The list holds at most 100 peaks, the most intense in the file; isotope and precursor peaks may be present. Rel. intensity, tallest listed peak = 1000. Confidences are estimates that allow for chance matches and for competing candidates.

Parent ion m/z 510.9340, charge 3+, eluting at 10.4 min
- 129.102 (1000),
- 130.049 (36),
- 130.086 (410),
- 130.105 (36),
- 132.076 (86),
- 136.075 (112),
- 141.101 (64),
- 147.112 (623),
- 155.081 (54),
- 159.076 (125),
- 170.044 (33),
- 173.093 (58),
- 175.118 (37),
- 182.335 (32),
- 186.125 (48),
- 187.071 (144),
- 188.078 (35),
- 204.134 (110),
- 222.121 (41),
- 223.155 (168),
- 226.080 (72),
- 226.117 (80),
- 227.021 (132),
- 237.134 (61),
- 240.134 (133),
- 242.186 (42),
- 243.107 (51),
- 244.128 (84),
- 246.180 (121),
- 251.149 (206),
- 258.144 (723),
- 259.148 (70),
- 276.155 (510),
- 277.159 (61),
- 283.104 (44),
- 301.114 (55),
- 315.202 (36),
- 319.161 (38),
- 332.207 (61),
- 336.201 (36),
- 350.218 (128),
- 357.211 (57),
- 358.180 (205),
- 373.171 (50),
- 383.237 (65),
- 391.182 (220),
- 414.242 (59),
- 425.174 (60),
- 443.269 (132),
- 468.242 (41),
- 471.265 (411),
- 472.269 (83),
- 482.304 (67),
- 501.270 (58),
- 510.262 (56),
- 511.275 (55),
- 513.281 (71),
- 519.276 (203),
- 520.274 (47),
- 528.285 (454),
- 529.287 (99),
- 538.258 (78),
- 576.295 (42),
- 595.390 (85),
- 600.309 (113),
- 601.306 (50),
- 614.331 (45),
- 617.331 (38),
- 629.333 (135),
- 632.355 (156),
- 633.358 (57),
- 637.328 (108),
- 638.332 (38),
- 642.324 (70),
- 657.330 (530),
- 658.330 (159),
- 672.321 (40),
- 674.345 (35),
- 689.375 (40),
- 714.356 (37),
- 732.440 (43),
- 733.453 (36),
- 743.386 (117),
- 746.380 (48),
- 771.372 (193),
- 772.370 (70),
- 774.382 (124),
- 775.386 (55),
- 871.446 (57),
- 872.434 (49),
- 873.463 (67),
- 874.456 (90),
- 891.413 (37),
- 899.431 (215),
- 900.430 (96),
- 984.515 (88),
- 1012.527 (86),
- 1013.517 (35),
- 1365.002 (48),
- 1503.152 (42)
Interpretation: (+57.02)-RGSIGENQIKDEK (0.70) or something unlisted (0.30)
Neutral mass: 1529.780 Da
Fragment assignments: 129.102 (y1-18), 130.086 (y1-17), 130.105 (y1-18 13C), 147.112 (y1), 159.076 (int GE-28), 187.071 (int GE), 242.186 (int IK), 243.107 (int NQ), 244.128 (int KD), 258.144 (y2-18), 259.148 (y2-18 13C), 276.155 (y2), 277.159 (y2 13C), 283.104 (int GEN-18), 301.114 (int GEN), 357.211 (int IKD), 358.180 (b3), 373.171 (y3-18), 391.182 (y3), 443.269 (a4), 471.265 (b4), 472.269 (b4 13C), 501.270 (y4-18), 519.276 (y4), 528.285 (b5), 529.287 (b5 13C), 629.333 (a6), 632.355 (y5), 633.358 (y5 13C), 657.330 (b6), 658.330 (b6 13C), 743.386 (y6-17), 771.372 (b7), 772.370 (b7 13C), 874.456 (y7), 899.431 (b8), 900.430 (b8 13C)

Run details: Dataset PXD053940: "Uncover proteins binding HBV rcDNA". Taxon: Homo sapiens. Conditions of this sample: strain: HepG2-NTCP-K7; material: cell extract; time: 5 min; extract: streptavidin bead pull-down, urea elution. Enzymatic digestion was performed using trypsin. Fragmentation was carried out by HCD, with Orbitrap Exploris 480 as the instrument.